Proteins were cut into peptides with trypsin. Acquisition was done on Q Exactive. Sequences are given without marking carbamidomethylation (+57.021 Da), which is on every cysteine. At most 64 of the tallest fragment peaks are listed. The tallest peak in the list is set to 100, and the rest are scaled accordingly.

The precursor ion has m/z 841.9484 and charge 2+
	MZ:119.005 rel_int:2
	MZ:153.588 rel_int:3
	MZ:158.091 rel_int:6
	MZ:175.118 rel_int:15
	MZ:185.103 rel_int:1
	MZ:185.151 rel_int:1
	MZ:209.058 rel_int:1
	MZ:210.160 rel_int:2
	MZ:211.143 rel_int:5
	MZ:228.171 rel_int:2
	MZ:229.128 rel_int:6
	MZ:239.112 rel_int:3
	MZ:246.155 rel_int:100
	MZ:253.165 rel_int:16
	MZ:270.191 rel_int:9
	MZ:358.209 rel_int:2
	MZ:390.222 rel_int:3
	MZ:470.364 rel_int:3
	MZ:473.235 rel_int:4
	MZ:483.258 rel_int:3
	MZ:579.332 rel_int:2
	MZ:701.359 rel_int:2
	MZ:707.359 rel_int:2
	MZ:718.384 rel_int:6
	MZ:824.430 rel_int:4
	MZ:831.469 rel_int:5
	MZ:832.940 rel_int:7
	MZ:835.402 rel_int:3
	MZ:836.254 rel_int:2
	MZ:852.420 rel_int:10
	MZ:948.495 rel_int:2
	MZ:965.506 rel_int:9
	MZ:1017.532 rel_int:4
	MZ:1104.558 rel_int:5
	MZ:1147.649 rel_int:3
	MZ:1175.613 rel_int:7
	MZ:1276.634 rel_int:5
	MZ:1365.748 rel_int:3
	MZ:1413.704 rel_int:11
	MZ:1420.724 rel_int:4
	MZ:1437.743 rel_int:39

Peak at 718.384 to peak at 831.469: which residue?
The peaks are 113.085 apart, matching leucine or isoleucine (L/I) with residue mass 113.084.

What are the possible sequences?
IRHTASGELPLFDAR (very strong)

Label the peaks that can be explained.
158.091 → y1-NH3
175.118 → y1
211.143 → int LP
229.128 → y2-NH3
239.112 → int HT
246.155 → y2
253.165 → b2-NH3
270.191 → b2
358.209 → int PLF
390.222 → b3-NH3
473.235 → int PLFD
483.258 → b9(2+)
579.332 → b5
701.359 → y6-NH3
707.359 → y13(2+)
718.384 → y6
824.430 → a8
831.469 → y7
832.940 → p-H2O(2+)
835.402 → b8-NH3
852.420 → b8
948.495 → b9-NH3
965.506 → b9
1017.532 → y9
1104.558 → y10
1276.634 → y12
1413.704 → y13
1420.724 → b13-NH3
1437.743 → b13

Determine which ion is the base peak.
At m/z 246.155 the ion is y2, which denotes the last 2 residues (AR), charge 1+.

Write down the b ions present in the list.
b2, b5, b8, b9 and b13.